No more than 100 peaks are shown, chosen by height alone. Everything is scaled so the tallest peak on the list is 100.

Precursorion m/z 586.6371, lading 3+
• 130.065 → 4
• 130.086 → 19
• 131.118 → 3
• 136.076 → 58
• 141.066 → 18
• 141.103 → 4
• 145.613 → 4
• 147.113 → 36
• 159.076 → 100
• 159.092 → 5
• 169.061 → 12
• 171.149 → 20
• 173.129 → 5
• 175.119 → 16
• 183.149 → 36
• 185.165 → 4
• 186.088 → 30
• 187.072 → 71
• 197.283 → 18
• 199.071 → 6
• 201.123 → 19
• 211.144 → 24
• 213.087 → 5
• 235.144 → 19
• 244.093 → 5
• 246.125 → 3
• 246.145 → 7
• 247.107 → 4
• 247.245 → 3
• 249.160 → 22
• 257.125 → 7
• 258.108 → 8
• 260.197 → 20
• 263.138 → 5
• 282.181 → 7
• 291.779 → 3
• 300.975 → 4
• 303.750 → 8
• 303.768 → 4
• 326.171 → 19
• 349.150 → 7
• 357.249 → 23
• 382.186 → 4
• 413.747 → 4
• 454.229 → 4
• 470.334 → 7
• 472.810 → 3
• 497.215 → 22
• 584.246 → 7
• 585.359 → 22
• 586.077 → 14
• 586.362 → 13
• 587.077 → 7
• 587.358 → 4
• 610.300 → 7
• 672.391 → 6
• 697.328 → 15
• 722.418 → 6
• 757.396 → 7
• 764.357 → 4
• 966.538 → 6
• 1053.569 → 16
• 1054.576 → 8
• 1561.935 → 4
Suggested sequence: DAAGQYVSPFHDIPLK
Probability correct: 0.99
Lower-ranked matches: nothing close
Modified residues: none
Chemical formula: C81H120N20O24
Precursor error: +6.3 ppm
Intensity explained: 65%
Cleavages seen: 9 of 15
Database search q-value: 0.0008
Source protein: inorganic diphosphatase (PPA2, A0A3Q2I8U5)
Residues: 51-66
Peak labels:
mz,ion
147.11,y1
260.20,y2
357.25,y3
470.33,y4
722.42,y6
966.54,y8
1053.57,y9
187.07,b2
258.11,b3
130.09,y1-NH3
169.06,b2-H2O
159.08,a2
183.15,int IP-CO
186.09,int GQ
211.14,int IP
235.14,int YV-CO
257.13,int AGQ
263.14,int YV
326.17,int DIP
349.15,int GQY
382.19,int PFH
497.22,int PFHD
610.30,int PFHDI
136.08,imm(Y)
1054.58,y9 13C

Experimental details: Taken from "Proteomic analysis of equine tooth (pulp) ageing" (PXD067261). The specimen is from Equus caballus. Proteolytic enzyme: trypsin. Measurements were performed with Q Exactive HF as the instrument.